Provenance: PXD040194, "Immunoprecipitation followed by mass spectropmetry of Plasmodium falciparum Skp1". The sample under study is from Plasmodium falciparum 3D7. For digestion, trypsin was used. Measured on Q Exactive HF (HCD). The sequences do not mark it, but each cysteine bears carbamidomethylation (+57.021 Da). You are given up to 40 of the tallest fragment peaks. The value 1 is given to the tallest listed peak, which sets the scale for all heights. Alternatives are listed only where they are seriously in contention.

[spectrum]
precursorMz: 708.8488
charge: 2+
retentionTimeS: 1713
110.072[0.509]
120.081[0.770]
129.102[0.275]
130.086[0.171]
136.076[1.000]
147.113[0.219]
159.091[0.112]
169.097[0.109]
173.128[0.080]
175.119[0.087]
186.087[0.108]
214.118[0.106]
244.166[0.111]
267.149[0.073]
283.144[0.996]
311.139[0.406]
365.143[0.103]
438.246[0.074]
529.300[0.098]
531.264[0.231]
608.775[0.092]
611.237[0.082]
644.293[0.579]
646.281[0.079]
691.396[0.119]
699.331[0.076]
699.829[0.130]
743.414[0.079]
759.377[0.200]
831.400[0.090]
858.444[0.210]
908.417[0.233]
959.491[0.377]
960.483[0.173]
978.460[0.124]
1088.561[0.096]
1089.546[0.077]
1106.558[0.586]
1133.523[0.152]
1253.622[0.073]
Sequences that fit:
1) YFFTVIDAPGHK with a sodium ion in place of a proton (+21.982 Da) (unlocalised), 90%
Neutral mass: 1415.683 Da
Labelled peaks: y1 147.113, y4 438.246, y7 759.377, y8 858.444, y9 959.491, y10 1106.558, y11 1253.622, b2 311.139, b7 908.417, b10 1133.523, y1-H2O 129.102, y1-NH3 130.086, a2 283.144, int(AP) 169.097, imm H 110.072, imm F 120.081, imm Y 136.076